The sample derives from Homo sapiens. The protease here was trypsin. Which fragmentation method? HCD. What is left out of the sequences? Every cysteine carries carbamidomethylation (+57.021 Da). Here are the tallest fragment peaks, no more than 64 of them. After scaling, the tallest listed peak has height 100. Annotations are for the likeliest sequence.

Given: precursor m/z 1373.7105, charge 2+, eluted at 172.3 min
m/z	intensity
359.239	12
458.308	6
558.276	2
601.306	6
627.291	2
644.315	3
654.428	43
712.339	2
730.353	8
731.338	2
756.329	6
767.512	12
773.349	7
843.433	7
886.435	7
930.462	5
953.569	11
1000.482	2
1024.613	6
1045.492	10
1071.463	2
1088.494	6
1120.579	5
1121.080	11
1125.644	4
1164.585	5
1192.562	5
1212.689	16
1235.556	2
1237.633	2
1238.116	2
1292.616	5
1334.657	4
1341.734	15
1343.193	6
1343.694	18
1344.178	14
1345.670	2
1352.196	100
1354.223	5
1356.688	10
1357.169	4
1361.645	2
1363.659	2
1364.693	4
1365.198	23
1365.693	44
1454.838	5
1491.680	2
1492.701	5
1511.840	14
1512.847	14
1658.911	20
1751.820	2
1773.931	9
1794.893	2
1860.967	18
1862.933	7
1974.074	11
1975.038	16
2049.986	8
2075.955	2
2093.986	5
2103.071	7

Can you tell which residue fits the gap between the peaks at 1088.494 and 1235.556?
A difference of 147.062 is observed; it matches phenylalanine (F), residue mass 147.068.

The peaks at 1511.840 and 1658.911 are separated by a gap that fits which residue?
The peaks are 147.071 apart, matching phenylalanine (F) with residue mass 147.068.

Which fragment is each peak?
[(359.239, "y3"), (458.308, "y4"), (627.291, "b5-NH3"), (644.315, "b5"), (654.428, "y6"), (756.329, "b6-NH3"), (767.512, "y7"), (773.349, "b6"), (886.435, "b7"), (953.569, "y9"), (1024.613, "y10"), (1071.463, "b9-NH3"), (1088.494, "b9"), (1120.579, "y21++"), (1121.080, "y21++ iso1"), (1125.644, "y11"), (1212.689, "y12"), (1235.556, "b10"), (1237.633, "y23++"), (1341.734, "y13"), (1364.693, "p-H2O++"), (1365.198, "p-NH3++"), (1365.693, "p-NH3++ iso1"), (1454.838, "y14"), (1511.840, "y15"), (1512.847, "y15 iso1"), (1658.911, "y16"), (1773.931, "y17"), (1860.967, "y18"), (1974.074, "y19"), (2075.955, "b19-NH3"), (2103.071, "y20")]

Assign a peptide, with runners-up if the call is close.
- (carb)-KTFSHELSDFGLESTAGEIPVVAIR - confident, 99%

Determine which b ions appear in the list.
b5, b6, b7, b9 and b10.

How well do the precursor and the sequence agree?
The theoretical value, m/z 1373.7060, yields a relative error of +3.3 ppm.